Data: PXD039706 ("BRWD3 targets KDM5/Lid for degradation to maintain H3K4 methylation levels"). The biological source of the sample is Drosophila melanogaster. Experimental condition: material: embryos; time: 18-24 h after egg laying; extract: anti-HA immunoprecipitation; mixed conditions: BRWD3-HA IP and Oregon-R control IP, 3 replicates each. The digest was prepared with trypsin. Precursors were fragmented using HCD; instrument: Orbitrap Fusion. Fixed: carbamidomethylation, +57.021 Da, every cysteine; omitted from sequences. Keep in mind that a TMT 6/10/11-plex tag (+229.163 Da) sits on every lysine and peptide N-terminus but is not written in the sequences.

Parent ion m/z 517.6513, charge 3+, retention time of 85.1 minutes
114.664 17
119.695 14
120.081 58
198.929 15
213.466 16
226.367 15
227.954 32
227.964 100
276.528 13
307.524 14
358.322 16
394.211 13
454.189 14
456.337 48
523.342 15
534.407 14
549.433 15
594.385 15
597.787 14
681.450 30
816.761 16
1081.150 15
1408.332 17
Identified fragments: y2 +FK at 523.342 | y3 +A at 594.385 | b2 +LL at 456.337 | b4 +PQ at 681.450 | Imm-F at 120.081
Best candidate: LLPQFEAFK
Match confidence: 0.98
Precursor error: +3.0 ppm | Share of listed intensity explained: 31% | Bonds covered: 4 of 8 | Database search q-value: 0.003 | Species: Drosophila melanogaster